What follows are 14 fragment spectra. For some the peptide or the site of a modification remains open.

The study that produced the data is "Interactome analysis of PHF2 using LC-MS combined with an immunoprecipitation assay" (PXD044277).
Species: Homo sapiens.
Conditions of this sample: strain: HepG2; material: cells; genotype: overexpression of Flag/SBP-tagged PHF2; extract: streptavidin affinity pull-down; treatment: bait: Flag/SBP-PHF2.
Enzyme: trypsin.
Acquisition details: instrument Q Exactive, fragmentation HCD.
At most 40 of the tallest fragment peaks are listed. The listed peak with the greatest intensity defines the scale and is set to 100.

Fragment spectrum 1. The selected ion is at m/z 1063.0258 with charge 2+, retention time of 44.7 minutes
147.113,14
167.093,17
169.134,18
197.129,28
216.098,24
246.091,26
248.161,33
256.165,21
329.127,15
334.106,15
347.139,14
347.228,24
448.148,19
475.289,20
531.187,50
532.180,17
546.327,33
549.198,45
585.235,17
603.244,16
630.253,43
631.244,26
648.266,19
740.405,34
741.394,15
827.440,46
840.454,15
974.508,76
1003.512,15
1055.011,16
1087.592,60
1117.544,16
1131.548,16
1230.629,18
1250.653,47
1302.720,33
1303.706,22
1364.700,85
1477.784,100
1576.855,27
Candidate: SDMNTVLNYIFSH(cam)AQVTK, probability 90%
Fragment ions: 147.113 = y1, 216.098 = int. NT, 246.091 = int. MN, 248.161 = y2, 329.127 = int. MNT-H2O, 334.106 = b3, 347.139 = int. MNT, 347.228 = y3, 448.148 = b4, 475.289 = y4, 531.187 = b5-H2O, 546.327 = y5, 549.198 = b5, 630.253 = b6-H2O, 631.244 = b6-NH3, 648.266 = b6, 740.405 = y6, 827.440 = y7, 974.508 = y8, 1087.592 = y9, 1250.653 = y10, 1364.700 = y11, 1477.784 = y12, 1576.855 = y13

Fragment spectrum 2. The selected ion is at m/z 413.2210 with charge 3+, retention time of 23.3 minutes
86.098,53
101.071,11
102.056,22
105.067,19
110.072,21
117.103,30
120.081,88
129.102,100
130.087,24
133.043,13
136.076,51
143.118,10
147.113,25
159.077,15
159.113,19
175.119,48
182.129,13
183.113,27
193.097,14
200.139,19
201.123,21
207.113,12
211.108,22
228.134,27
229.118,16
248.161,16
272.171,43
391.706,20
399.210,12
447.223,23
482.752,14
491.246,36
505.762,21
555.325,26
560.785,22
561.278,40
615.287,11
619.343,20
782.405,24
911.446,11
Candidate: VQVEYKGE(cam)TK, probability 70% / another sequence or form, probability 30%
Fragment ions: 101.071 = Q immonium, 102.056 = E immonium, 129.102 = y1-H2O, 130.087 = y1-NH3, 136.076 = Y immonium, 147.113 = y1, 200.139 = a2, 211.108 = b2-NH3, 228.134 = b2, 248.161 = y2, 391.706 = y6++, 447.223 = y7-H2O++, 491.246 = y4, 505.762 = y8++, 560.785 = y9-H2O++, 561.278 = y9-NH3++, 619.343 = y5, 782.405 = y6, 911.446 = y7

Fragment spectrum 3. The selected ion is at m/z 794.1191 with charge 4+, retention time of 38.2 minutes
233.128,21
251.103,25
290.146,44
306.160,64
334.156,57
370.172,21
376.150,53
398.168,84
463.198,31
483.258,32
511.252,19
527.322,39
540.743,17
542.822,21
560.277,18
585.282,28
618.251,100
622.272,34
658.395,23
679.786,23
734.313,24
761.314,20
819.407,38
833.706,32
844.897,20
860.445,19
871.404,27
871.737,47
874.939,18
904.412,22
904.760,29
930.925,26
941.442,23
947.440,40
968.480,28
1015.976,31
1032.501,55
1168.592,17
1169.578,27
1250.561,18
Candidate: FWEVISDEHGID(cam)PTGTYHGDSDLQLER, probability 35% / another sequence or form, probability 65%
Fragment ions: 306.160 = a2, 334.156 = b2, 463.198 = b3, 585.282 = y10++, 658.395 = y5, 833.706 = y22+++, 844.897 = y15++, 860.445 = y7, 871.404 = y23+++, 871.737 = y23+++ isotope, 930.925 = y16++, 947.440 = y25+++, 1015.976 = y18++, 1032.501 = y9

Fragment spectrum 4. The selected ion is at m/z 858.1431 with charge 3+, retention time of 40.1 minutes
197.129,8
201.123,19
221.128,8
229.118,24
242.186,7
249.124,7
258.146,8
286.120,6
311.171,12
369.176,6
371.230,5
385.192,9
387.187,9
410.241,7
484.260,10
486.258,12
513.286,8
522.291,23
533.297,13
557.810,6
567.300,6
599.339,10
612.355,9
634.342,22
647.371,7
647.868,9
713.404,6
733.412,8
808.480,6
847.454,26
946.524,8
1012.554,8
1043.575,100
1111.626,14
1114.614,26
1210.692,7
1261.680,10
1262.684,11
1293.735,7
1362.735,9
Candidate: VETGVLKPGMVVTFAPVNVTTE(cam)VK, probability 65% / another sequence or form, probability 35%
Fragment ions: 197.129 = int. PV, 201.123 = a2, 221.128 = int. TF-CO, 229.118 = b2, 242.186 = int. LK, 249.124 = int. TF, 258.146 = y4-H2O++, 311.171 = int. PVN, 369.176 = b4-H2O, 371.230 = int. TGVL, 385.192 = int. PGMV, 387.187 = b4, 410.241 = int. PVNV, 484.260 = int. PGMVV, 486.258 = b5, 513.286 = y9-H2O++, 522.291 = y9++, 533.297 = y4, 557.810 = y10++, 599.339 = b6, 634.342 = y5, 647.371 = b13-H2O++, 647.868 = b13-H2O++ isotope, 733.412 = y6, 847.454 = y7, 946.524 = y8, 1012.554 = b10, 1043.575 = y9, 1111.626 = b11, 1114.614 = y10, 1210.692 = b12, 1261.680 = y11, 1262.684 = y11 isotope, 1293.735 = b13-H2O, 1362.735 = y12

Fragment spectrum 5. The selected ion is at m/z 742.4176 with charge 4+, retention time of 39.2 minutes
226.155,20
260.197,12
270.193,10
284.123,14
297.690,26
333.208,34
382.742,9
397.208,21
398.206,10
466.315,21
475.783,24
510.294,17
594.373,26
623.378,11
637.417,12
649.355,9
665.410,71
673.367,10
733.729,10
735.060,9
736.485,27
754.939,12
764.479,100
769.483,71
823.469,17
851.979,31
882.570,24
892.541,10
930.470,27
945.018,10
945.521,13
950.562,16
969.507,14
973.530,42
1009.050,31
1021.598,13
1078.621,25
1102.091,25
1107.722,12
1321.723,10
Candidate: RIPVQAVWAGWGHASENPKLPE(cam)LLLK, probability 70% / another sequence or form, probability 30%
Fragment ions: 226.155 = int. PK, 260.197 = y2, 270.193 = b2, 284.123 = int. PE(cam), 297.690 = b5++, 333.208 = b6++, 382.742 = b7++, 397.208 = int. LPE(cam), 466.315 = b4, 475.783 = b8++, 510.294 = int. LPE(cam)L, 594.373 = b5, 623.378 = int. PE(cam)LLL, 637.417 = a6, 649.355 = y17+++, 665.410 = b6, 735.060 = y19+++, 736.485 = a7, 754.939 = y13++, 764.479 = b7, 769.483 = y6, 823.469 = y14++, 851.979 = y15++, 882.570 = y7, 930.470 = b17++, 945.018 = y16++, 945.521 = y16++ isotope, 950.562 = b8, 973.530 = y17++, 1009.050 = y18++, 1021.598 = b9, 1078.621 = b10, 1102.091 = y19++, 1107.722 = y9, 1321.723 = b12

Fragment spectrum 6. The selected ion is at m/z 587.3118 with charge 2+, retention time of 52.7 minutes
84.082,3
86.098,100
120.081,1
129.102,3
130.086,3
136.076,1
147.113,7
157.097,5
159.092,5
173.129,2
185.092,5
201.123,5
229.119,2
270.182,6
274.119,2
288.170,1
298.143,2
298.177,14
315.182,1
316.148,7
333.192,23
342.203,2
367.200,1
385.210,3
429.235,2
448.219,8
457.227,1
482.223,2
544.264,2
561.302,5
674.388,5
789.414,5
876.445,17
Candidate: (fo)-GVISDILDWK, probability 85% / another sequence or form, probability 15%
Fragment ions: 84.082 = K-NH3 immonium, 86.098 = L/I immonium, 129.102 = y1-H2O, 130.086 = y1-NH3, 147.113 = y1, 157.097 = a2, 159.092 = W immonium, 173.129 = int. IS-CO, 185.092 = b2, 201.123 = int. IS, 229.119 = int. DI, 270.182 = a3, 298.177 = b3, 315.182 = y2-H2O, 316.148 = int. ISD, 333.192 = y2, 342.203 = int. DIL, 367.200 = b4-H2O, 385.210 = b4, 429.235 = int. ISDI, 448.219 = y3, 457.227 = int. DILD, 482.223 = b5-H2O, 561.302 = y4, 674.388 = y5, 789.414 = y6, 876.445 = y7

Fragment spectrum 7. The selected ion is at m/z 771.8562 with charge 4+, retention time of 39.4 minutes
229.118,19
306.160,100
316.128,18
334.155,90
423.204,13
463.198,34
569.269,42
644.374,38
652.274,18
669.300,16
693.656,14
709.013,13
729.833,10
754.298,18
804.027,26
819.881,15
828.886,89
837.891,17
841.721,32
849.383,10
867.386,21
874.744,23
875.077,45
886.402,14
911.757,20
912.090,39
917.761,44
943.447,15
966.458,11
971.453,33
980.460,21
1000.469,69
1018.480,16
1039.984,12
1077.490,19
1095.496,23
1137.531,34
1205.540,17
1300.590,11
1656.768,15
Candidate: no peptide assigned

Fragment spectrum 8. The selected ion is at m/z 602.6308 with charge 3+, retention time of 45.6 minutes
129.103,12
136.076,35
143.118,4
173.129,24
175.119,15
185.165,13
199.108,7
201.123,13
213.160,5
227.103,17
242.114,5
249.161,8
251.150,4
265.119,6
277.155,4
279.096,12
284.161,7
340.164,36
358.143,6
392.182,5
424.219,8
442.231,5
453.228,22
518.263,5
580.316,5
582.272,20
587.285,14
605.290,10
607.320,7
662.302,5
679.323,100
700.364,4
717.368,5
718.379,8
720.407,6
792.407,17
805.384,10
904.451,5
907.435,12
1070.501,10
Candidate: SLGTTYIYDIPEMFR, probability 99%
Fragment ions: 136.076 = Y immonium, 173.129 = a2, 175.119 = y1, 199.108 = int. PE-CO, 201.123 = b2, 227.103 = int. PE, 249.161 = int. YI-CO, 265.119 = int. TY, 277.155 = int. YI, 279.096 = int. YD, 340.164 = y5++, 358.143 = int. PEM, 392.182 = int. IYD, 442.231 = b5-H2O, 453.228 = y3, 582.272 = y4, 605.290 = b6-H2O, 662.302 = y5-NH3, 679.323 = y5, 718.379 = b7-H2O, 792.407 = y6, 907.435 = y7, 1070.501 = y8

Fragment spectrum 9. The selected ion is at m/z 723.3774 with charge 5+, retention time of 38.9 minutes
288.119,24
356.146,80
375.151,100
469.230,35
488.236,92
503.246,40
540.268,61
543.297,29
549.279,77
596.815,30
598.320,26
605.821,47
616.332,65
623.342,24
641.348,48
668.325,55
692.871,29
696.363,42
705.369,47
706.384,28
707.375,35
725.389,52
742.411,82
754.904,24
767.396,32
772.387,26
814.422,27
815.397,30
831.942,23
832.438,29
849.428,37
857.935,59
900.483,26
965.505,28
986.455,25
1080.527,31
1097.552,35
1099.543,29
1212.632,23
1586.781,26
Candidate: QSKPVTTPEEIAQVATISANGDKE(cam)IGNIISDAMK, probability 10% / QSKPVTTPEEIAQVATISANGDK(cam)EIGNIISDAMK, probability 10% / QSKPVTTPEEIAQVATISANGDKEIGNIISD(cam)AMK, probability 5% / QSKPVTTPEEIAQVATISANGD(cam)KEIGNIISDAMK, probability 5% / another sequence or form, probability 70%
The fragments leave the site open.
Fragment ions, taking the likeliest candidate: 356.146 = int. PEE, 469.230 = int. PEEI, 540.268 = int. PEEIA, 549.279 = b10++, 596.815 = b11-H2O++, 605.821 = b11++, 668.325 = int. PEEIAQ, 696.363 = b13-H2O++, 705.369 = b13++, 725.389 = b7-NH3, 742.411 = b7, 754.904 = b14++, 831.942 = b16-H2O++, 832.438 = b16-NH3++, 857.935 = y16-H2O++, 1080.527 = b10-NH3, 1097.552 = b10

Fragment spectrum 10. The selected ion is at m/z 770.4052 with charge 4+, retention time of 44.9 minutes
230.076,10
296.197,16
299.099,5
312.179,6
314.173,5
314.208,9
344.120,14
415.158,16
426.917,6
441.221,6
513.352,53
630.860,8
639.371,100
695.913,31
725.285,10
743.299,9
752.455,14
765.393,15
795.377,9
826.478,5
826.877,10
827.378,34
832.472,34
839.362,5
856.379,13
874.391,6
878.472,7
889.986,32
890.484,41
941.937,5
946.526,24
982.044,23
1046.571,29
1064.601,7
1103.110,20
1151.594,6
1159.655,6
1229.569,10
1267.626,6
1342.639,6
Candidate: (cam)-DGNASGTTLLEALDC(cam)ILPPTRPTDKPLR, probability 65% / D(cam)GNASGTTLLEALDC(cam)ILPPTRPTDKPLR, probability 10% / another sequence or form, probability 25%
The fragments leave the site open.
Fragment ions, taking the likeliest candidate: 230.076 = b2, 314.173 = int. LEA, 344.120 = b3, 415.158 = b4, 513.352 = y4, 630.860 = y11-NH3++, 639.371 = y11++, 695.913 = y12++, 743.299 = b8-H2O, 752.455 = y13++, 826.478 = y7, 832.472 = y14++, 856.379 = b9-H2O, 874.391 = b9, 889.986 = y15++, 890.484 = y15++ isotope, 946.526 = y16++, 982.044 = y17++, 1046.571 = y18++, 1103.110 = y19++, 1159.655 = y20++

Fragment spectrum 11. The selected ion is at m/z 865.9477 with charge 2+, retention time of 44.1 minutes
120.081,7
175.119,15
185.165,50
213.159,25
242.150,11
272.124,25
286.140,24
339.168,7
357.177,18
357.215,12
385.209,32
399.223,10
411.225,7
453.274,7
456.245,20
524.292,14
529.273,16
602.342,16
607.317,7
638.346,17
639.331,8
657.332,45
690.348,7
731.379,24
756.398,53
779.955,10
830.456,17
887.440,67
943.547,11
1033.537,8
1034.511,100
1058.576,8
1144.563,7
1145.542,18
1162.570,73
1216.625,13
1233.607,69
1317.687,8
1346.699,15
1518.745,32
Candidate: IVGDLAQFMVQN(-nh3)GLSR, probability 70% / another sequence or form, probability 30%
Fragment ions: 120.081 = F immonium, 175.119 = y1, 185.165 = a2, 213.159 = b2, 272.124 = int. VGD, 286.140 = int. GDL, 357.177 = int. GDLA, 357.215 = a4, 385.209 = b4, 529.273 = y5, 657.332 = y6, 756.398 = y7, 887.440 = y8, 1034.511 = y9, 1144.563 = y10-H2O, 1145.542 = y10-NH3, 1162.570 = y10, 1233.607 = y11, 1346.699 = y12, 1518.745 = y14

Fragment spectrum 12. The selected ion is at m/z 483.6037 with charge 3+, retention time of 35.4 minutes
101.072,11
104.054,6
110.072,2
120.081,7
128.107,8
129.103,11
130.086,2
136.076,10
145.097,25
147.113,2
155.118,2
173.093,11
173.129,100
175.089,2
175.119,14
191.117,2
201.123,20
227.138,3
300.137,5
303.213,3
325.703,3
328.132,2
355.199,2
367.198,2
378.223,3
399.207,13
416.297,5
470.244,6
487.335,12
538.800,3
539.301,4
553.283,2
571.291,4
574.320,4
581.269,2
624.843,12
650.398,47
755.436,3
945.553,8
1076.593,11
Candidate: TVTAMD(-h2o)VVYALKR, probability 85% / another sequence or form, probability 15%
Fragment ions: 104.054 = M immonium, 136.076 = Y immonium, 145.097 = int. TA-CO, 173.093 = int. TA, 173.129 = a2, 175.119 = y1, 201.123 = b2, 303.213 = y2, 325.703 = y5++, 328.132 = int. MD(-h2o)V, 355.199 = b4-H2O, 416.297 = y3, 487.335 = y4, 538.800 = y9++, 539.301 = y9++ isotope, 574.320 = y10++, 624.843 = y11++, 650.398 = y5, 945.553 = y8, 1076.593 = y9

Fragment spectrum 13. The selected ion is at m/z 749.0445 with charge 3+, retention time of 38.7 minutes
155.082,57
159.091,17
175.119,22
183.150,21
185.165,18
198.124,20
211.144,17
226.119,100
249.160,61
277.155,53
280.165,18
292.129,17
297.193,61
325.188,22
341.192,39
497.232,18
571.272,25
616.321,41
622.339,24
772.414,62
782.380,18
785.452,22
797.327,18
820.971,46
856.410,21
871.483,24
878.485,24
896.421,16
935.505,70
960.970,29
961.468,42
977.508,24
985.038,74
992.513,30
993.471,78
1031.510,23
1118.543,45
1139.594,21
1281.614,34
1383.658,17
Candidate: GPAVGID(-h2o)LGTTYSC(cam)VGVFQHGK, probability 30% / another sequence or form, probability 70%
Fragment ions: 155.082 = b2, 198.124 = a3, 226.119 = b3, 297.193 = a4, 325.188 = b4, 341.192 = y3, 616.321 = y5, 772.414 = y7, 871.483 = y8, 960.970 = y18++, 961.468 = y18++ isotope, 1031.510 = y9, 1118.543 = y10, 1281.614 = y11

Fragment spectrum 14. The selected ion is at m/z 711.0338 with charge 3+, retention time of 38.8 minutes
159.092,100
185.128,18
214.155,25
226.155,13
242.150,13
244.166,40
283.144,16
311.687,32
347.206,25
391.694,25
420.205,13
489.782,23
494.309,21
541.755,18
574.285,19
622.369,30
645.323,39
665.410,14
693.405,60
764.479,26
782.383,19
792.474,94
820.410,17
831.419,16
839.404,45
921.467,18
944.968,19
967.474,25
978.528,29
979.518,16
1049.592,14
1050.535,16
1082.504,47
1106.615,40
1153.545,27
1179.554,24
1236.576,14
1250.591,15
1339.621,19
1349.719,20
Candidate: (fo)-RIPVQAVWAGWGHASENPK, probability 80% / another sequence or form, probability 20%
Fragment ions: 159.092 = W immonium, 226.155 = y2-H2O, 244.166 = y2, 311.687 = b5++, 347.206 = b6++, 391.694 = y7++, 420.205 = y8++, 489.782 = b8++, 494.309 = b4, 541.755 = y10++, 574.285 = y5, 622.369 = b5, 645.323 = y6, 665.410 = a6, 693.405 = b6, 764.479 = a7, 782.383 = y7, 792.474 = b7, 839.404 = y8, 1049.592 = b9, 1082.504 = y10, 1106.615 = b10, 1153.545 = y11, 1339.621 = y12, 1349.719 = b12